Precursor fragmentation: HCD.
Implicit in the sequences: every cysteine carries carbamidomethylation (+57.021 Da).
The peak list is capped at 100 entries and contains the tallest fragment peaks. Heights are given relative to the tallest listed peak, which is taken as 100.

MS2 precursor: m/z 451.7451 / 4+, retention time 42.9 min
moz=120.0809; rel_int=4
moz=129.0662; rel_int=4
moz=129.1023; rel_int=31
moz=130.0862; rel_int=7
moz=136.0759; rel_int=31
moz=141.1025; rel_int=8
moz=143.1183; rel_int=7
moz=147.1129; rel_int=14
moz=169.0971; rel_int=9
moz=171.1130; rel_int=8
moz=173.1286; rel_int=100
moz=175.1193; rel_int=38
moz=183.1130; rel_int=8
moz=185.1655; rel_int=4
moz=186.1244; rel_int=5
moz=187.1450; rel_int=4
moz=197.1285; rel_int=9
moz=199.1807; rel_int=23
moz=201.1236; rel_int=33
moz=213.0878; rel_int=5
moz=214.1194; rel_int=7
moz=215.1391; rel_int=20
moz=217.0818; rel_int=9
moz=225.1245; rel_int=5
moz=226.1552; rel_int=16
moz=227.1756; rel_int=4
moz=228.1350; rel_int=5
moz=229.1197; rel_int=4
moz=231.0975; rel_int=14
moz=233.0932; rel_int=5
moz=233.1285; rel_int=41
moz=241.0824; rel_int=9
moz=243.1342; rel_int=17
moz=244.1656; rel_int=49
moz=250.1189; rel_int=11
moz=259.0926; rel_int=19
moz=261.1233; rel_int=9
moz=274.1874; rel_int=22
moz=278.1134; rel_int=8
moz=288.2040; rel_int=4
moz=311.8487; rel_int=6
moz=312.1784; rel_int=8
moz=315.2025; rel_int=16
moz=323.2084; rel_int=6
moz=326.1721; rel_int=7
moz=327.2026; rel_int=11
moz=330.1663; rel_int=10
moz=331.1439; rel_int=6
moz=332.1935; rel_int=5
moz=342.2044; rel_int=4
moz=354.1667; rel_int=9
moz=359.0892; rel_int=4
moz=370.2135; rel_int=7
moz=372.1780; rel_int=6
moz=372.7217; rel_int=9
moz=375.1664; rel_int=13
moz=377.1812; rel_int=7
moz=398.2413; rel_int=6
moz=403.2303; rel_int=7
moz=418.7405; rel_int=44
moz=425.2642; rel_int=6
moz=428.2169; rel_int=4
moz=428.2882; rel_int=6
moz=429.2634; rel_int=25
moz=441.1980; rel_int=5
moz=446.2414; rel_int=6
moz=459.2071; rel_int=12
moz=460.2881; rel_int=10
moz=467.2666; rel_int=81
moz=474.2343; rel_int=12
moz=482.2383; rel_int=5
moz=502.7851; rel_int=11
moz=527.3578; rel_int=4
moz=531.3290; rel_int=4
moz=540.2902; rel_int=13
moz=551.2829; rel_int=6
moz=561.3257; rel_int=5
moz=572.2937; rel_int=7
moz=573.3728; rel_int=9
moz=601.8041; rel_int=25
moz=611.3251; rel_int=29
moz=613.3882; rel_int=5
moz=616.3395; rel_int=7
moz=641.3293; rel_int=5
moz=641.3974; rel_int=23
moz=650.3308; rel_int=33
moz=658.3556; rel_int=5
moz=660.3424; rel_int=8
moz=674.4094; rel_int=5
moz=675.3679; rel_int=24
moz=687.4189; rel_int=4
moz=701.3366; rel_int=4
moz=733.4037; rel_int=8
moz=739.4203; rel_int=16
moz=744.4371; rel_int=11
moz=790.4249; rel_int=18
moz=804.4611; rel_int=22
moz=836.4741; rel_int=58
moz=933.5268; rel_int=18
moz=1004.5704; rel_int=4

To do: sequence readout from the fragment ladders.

The precursor's neutral mass is 1802.951 Da, given m/z 451.7451 and charge 4+.

Reading the y ions from the C-terminus, with water plus a proton (19.018) as the start:
y1 175.1193: +156.1015 = R
y2 274.1874: +99.0681 = V
y3 403.2303: +129.0429 = E
y4 540.2902: +137.0599 = H
y5 611.3251: +71.0349 = A
y6 739.4203: +128.0952 = K
y7 836.4741: +97.0538 = P
y8 933.5268: +97.0527 = P
y9 1004.5704: +71.0436 = A
Last y ion to MH+: 799.39 = an open gap

Beginning at a proton (1.007), read the b ions from the N-terminus:
b2 201.1236: +200.1163 = maybe L/I + S, or T + V; order not shown
b3 330.1663: +129.0427 = E
b4 459.2071: +129.0408 = E
b5 572.2937: +113.0866 = L/I
b6 701.3366: +129.0429 = E

The complement of y 1004.5704 lies 99.06 from b 701.3366: V

So far the sequence reads (200.1163 Da)EELEVAPPKAHEVR, with masses in place of the unread parts. Mass does not tell L from I, so L stands for either.

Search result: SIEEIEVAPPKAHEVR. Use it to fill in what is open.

SI weighs 200.116, for the gap of 200.1163.
Its calculated mass is 1802.953 Da, and the precursor gives 1802.951.

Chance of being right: 99%
Fragment matches: a2+ = 173.1286, y8++ = 467.2666, y7+ = 836.4741, y7++ = 418.7405, y1+ = 175.1193, b2+ = 201.1236, y5+ = 611.3251, y2+ = 274.1874, y8+ = 933.5268, y6+ = 739.4203, y4+ = 540.2902, b4+ = 459.2071, y9++ = 502.7851, b3+ = 330.1663, int. IEE-H2O = 354.1667, int. PPKAHE = 660.3424, b2-H2O+ = 183.1130, y3+ = 403.2303, y6++ = 370.2135, b5+ = 572.2937, int. IEE = 372.1780, int. PPK = 323.2084, y8+++ = 311.8487, b4-H2O+ = 441.1980, y9+ = 1004.5704, b6+ = 701.3366, int. IEV = 342.2044